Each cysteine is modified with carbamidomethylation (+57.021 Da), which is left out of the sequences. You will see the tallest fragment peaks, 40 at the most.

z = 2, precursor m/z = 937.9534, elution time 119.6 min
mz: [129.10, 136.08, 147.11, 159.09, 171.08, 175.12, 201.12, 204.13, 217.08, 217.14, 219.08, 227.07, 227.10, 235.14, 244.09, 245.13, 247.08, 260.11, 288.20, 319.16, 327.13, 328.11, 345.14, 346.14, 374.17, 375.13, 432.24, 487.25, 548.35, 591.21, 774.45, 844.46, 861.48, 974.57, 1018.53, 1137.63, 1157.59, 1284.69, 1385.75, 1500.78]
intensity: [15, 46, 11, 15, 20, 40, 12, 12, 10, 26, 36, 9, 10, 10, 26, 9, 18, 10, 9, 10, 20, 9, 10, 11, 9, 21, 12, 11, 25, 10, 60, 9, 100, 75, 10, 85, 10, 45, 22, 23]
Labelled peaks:
175.12 → y1+ +R
288.20 → y2+ +L
548.35 → y4+ +FL
774.45 → y6+ +PE
861.48 → y7+ +S
974.57 → y8+ +L
1137.63 → y9+ +Y
1284.69 → y10+ +F
1385.75 → y11+ +T
1500.78 → y12+ +D
247.08 → b2+ +DM
375.13 → b3+ +Q
591.21 → b5+ +DT
844.46 → y7-NH3+
219.08 → a2+
201.12 → int. LS
217.08 → int. DT
227.10 → int. PE
244.09 → int. QD
260.11 → int. MQ
327.13 → int. QDT-H2O
345.14 → int. QDT
374.17 → int. PEF
487.25 → int. PEFL
136.08 → Y immonium
Ranked matches: {"DMQDTFYLSPEFLLR": "99%"}
PTMs: none
Chemical formula: C86H127N19O26S
Precursor error: +0.1 ppm
Backbone bonds with an ion: 11 of 14
Precursor neutral mass: 1873.892 Da

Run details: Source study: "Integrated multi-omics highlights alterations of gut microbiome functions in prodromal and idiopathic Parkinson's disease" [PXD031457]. Recorded for this sample: organism: human gut metagenome; material: feces. Digestion enzyme: trypsin. The measurements were made on Q Exactive HF.